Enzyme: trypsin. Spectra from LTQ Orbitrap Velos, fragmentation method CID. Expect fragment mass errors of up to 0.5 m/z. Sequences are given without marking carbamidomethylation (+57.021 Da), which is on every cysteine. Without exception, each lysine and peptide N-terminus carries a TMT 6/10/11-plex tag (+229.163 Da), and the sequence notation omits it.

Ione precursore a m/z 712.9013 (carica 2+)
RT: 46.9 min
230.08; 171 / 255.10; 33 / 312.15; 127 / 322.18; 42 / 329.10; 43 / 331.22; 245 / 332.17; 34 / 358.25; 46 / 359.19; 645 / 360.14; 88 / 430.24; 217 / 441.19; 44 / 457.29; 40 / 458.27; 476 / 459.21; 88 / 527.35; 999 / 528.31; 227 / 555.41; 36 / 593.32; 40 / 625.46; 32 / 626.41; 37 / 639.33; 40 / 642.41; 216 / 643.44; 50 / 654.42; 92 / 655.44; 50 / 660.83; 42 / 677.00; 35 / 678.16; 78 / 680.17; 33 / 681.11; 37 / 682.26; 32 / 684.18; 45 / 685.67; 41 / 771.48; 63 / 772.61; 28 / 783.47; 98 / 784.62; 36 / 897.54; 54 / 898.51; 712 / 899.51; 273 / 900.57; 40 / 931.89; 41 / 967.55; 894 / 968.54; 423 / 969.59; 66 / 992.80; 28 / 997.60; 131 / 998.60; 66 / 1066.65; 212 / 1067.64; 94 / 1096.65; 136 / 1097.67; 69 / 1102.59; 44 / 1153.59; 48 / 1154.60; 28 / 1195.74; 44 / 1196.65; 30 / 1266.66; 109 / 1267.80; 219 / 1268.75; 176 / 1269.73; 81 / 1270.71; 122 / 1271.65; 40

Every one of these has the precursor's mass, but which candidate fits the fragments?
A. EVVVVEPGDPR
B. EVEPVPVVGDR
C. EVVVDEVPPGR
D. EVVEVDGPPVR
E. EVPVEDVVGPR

Answer: E
Ion types: b and y; matched: 5 for A, 8 for B, 9 for C, 5 for D and 16 for E.

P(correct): 0.99
What each peak is: 527.35 is y5; 967.55 is y9; 898.51 is b6; 359.19 is b1; 458.27 is b2; 968.54 is y9 M+1; 899.51 is b6 M+1; 331.22 is a1; 528.31 is y5 M+1; 430.24 is a2; 642.41 is y6; 1066.65 is y10; 1096.65 is b8; 997.60 is b7; 312.15 is y3-NH3; 783.47 is b5; 1067.64 is y10 M+1; 654.42 is b4; 360.14 is b1 M+1; 459.21 is b2 M+1; 1097.67 is b8 M+1; 998.60 is b7 M+1; 771.48 is y7; 655.44 is b4 M+1; 643.44 is y6 M+1; 1153.59 is b9; 329.10 is y3; 626.41 is a4; 555.41 is b3; 784.62 is b5 M+1; 625.46 is y6-NH3; 772.61 is y7 M+1; 1154.60 is b9 M+1